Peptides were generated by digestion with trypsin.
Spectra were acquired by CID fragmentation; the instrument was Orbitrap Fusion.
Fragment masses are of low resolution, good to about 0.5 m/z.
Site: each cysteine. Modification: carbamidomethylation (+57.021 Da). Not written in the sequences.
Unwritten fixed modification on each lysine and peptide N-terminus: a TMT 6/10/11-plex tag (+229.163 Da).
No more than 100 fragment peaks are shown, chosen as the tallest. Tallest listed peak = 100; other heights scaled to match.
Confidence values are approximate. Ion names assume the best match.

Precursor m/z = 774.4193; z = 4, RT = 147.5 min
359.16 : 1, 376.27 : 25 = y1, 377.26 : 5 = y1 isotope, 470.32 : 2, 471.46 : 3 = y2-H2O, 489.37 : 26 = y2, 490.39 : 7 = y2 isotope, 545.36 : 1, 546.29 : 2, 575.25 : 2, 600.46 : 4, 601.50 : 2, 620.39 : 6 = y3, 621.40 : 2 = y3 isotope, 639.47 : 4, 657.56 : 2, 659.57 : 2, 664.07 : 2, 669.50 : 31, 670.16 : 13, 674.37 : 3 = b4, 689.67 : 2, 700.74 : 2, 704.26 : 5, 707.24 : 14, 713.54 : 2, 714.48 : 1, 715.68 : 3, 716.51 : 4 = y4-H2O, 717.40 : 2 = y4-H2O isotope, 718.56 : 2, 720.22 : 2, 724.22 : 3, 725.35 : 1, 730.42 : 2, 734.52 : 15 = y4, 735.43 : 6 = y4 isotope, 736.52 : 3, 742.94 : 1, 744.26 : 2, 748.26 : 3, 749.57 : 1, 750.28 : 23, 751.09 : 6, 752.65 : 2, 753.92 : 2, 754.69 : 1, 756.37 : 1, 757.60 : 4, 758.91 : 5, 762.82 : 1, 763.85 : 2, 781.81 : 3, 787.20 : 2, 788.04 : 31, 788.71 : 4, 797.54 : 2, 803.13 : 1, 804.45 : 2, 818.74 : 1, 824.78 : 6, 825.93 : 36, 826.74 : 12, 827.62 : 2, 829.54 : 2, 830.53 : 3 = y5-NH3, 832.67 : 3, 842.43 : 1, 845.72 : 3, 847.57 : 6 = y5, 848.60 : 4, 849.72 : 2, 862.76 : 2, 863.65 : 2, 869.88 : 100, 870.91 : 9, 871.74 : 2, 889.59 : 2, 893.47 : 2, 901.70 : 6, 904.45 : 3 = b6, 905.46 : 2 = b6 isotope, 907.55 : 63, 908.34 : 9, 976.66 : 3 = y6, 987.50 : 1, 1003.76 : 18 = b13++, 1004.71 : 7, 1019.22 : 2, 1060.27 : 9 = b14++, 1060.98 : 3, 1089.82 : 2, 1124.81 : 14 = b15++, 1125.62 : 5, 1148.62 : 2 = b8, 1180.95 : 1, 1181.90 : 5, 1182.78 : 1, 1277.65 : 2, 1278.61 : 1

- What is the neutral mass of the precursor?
  Applying (m/z − 1.00728) × 4 yields 3093.648 Da.

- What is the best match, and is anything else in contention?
  VMDVTEDEEEEIKLEINMLK
Est. probability: 99%

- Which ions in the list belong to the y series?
  y1, y2, y3, y4, y5 and y6.

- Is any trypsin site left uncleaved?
  The missed-cleavage count is 1, with no cut after K13.